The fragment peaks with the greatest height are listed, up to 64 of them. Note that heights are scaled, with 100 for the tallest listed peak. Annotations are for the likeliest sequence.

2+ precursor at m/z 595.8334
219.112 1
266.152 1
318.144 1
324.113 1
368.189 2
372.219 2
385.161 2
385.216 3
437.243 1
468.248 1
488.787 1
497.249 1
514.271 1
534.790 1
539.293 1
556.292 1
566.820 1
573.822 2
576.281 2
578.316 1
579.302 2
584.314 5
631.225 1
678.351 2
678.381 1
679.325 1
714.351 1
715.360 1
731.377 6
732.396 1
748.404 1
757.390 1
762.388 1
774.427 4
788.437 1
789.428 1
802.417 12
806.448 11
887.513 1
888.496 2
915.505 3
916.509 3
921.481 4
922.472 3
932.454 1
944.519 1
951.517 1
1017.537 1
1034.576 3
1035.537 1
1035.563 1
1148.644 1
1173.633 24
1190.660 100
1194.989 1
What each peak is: 678.381 y6, 806.448 y7, 921.481 y8, 1034.576 y9, 385.216 b3, 584.314 b5, 731.377 b6, 802.417 b7, 915.505 b8, 372.219 y3-NH3, 788.437 y7-H2O, 789.428 y7-NH3, 1017.537 y9-NH3, 368.189 b3-NH3, 714.351 b6-NH3, 774.427 a7, 1190.660 prec, 916.509 b8 M+1
Putative peptide: RIDQAFALTR (prob. 0.99)
Theoretical neutral mass: 1189.6568 Da; Mass error: -3.8 ppm; Intensity explained: 69%; Cleavages seen: 8 of 9; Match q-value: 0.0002; From protein: Cysteine sulfinic acid decarboxylase (Csad, Q9DBE0); Observed mass: 1189.652 Da; Residues the ladder does not order: T9-R10

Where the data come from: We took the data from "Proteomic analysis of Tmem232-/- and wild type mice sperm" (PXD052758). Sample organism: Mus musculus. The protein sample was treated with trypsin for digestion. What were the spectra measured on? timsTOF Pro. The software merged each recognised isotope cluster into one peak at charge 1.